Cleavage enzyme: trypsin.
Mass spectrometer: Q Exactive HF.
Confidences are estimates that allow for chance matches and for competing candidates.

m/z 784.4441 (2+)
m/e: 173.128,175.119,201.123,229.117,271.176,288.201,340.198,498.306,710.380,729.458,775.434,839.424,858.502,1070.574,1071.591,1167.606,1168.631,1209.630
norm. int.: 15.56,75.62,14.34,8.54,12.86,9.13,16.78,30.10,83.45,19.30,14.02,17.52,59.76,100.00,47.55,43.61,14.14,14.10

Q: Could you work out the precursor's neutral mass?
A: Evaluating 2 × (m/z − 1.00728) gives 1566.874 Da.

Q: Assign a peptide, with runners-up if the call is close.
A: [+42.0106]-VSIRPDEISQIIR [secure, 99%]

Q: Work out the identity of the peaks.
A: 175.119: y1 | 201.123: a2 | 229.117: b2 | 271.176: y2-NH3 | 288.201: y2 | 498.306: b4 | 710.380: b6 | 729.458: y6 | 775.434: precursor-H2O^2 | 839.424: b7 | 858.502: y7 | 1070.574: y9 | 1167.606: b10

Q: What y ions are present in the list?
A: y1, y2, y6, y7 and y9.

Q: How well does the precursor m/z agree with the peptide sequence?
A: From the calculated m/z, 784.4438, an error of +0.4 ppm follows.